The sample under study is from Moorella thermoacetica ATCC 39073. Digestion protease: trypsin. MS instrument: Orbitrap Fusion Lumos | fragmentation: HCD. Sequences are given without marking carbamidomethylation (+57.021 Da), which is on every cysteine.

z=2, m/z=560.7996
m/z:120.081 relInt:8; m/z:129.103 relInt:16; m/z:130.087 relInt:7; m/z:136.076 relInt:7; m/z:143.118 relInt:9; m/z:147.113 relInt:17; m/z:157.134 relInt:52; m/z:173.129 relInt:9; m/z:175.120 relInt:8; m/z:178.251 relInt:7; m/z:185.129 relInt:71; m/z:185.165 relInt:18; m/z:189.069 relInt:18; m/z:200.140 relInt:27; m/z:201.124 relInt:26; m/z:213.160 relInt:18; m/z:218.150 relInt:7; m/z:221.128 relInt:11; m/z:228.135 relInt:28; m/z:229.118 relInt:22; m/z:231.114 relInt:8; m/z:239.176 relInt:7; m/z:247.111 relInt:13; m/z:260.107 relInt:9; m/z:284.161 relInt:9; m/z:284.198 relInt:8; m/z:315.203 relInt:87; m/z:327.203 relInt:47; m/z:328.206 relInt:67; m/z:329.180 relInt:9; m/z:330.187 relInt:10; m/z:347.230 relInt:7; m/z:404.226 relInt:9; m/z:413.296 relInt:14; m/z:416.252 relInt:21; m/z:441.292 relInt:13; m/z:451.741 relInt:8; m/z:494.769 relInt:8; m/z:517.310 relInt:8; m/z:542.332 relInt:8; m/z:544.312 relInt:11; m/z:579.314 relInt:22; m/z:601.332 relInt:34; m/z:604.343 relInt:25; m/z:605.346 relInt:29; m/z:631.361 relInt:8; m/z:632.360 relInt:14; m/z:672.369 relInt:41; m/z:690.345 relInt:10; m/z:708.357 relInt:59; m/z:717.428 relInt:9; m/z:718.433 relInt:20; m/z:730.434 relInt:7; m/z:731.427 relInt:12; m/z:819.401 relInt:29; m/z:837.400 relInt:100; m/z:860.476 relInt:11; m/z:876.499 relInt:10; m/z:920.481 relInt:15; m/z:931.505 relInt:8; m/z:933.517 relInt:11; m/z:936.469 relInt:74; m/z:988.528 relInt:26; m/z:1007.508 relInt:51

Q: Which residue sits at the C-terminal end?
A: Lysine, i.e. K.

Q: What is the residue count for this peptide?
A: 10 residues in total.

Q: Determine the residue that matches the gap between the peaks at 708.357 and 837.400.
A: A residue mass of 129.043, that of glutamate (E), matches the observed gap of 129.043.

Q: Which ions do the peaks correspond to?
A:
129.103  y1-H2O
130.087  y1-NH3
136.076  imm. Y
147.113  y1
157.134  a2
185.129  b2
200.140  y2-H2O
201.124  y2-NH3
218.150  y2
229.118  internal-VE
284.198  b3
315.203  y3
416.252  y4
579.314  y5
690.345  y6-H2O
708.357  y6
837.400  y7
936.469  y8
1007.508  y9

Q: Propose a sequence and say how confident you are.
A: LAVEEYTPAK [very high]

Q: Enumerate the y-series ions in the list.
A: y1, y2, y3, y4, y5, y6, y7, y8 and y9.

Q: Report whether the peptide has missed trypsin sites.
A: It has none.